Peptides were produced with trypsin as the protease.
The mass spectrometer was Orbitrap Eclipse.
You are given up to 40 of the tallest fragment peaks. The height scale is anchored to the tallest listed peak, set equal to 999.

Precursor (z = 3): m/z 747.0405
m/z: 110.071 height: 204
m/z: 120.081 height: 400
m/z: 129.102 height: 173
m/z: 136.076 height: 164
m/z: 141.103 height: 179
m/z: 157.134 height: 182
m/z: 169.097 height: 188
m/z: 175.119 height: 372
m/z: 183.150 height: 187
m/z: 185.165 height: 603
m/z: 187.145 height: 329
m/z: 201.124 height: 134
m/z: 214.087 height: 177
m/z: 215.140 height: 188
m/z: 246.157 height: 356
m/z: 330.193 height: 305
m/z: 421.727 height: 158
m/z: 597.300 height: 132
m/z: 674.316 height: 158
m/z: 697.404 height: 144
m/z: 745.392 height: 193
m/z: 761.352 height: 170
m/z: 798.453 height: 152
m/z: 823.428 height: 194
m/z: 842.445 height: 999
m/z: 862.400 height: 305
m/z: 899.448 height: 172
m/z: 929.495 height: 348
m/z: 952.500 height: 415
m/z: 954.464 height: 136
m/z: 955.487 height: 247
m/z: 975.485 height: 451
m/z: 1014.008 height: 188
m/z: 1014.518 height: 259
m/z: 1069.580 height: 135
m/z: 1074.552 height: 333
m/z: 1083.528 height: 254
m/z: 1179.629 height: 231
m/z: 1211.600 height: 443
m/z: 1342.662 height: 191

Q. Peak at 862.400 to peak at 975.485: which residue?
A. Peak-to-peak difference 113.085; matches leucine or isoleucine (L/I), residue mass 113.084.

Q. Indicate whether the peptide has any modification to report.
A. No, nothing to report.

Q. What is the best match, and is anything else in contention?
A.
* VLNDGLDAVMHVLTSPSEDAR - secure

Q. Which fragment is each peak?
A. 175.119 y1 | 246.157 y2 | 674.316 y6 | 761.352 y7 | 862.400 y8 | 975.485 y9 | 1074.552 y10 | 1211.600 y11 | 1342.662 y12 | 899.448 y17++ | 597.300 y11-H2O++ | 823.428 b16-NH3++ | 185.165 a2 | 110.071 Imm-H

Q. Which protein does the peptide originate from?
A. Possible transcriptional regulatory protein (Rv0744c, O53807), residues 110 to 130.

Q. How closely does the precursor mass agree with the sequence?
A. A theoretical m/z of 747.0390 puts the error at +2.1 ppm.

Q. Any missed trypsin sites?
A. Zero missed sites.